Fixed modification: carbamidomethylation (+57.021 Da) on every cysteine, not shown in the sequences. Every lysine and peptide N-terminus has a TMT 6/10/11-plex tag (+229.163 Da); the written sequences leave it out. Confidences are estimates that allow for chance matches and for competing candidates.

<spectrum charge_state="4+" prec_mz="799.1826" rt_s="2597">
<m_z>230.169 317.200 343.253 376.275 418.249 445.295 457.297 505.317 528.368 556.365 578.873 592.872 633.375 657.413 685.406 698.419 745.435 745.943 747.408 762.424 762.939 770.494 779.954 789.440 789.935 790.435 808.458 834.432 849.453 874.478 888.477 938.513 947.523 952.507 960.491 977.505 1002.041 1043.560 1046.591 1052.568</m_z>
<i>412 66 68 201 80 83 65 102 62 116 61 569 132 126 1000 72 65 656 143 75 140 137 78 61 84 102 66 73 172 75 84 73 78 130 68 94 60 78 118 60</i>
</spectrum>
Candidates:
- ILGENAKPNYGCQVTIQSEQEK	99%
Modifications: only the fixed ones | Molecular formula: C130[13C]12H232N33[15N]3O44S | Monoisotopic mass: 3192.7057 Da | Share of listed intensity explained: 41% | Bonds covered: 15 of 21 | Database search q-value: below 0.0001 | Source protein: Activating signal cointegrator 1 complex subunit 3 (ASCC3, Q8N3C0) | Position in protein: 313-334 | Protein's organism: Homo sapiens | Stretches of unproven order: L2-K7, P8-N9
Ions assigned: 230.169 is cleaved tag; 343.253 is b1; 376.275 is y1; 505.317 is y2; 592.872 is b7^2+; 633.375 is y3; 698.419 is b9^2+; 762.424 is y4; 779.954 is b10^2+; 808.458 is b11^2+; 849.453 is y5; 888.477 is b12^2+; 952.507 is b13^2+; 977.505 is y6; 1002.041 is b14^2+; 1043.560 is b15-H2O^2+; 1052.568 is b15^2+

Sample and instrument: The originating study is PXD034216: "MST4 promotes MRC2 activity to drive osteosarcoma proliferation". Organism of origin: Homo sapiens. The sample: strain: SaOS-2; material: osteosarcoma cells; tmt mix: MST4 overexpression and empty vector control, three replicates each. Proteins were cut into peptides with trypsin. Which instrument and fragmentation? Orbitrap Fusion and HCD.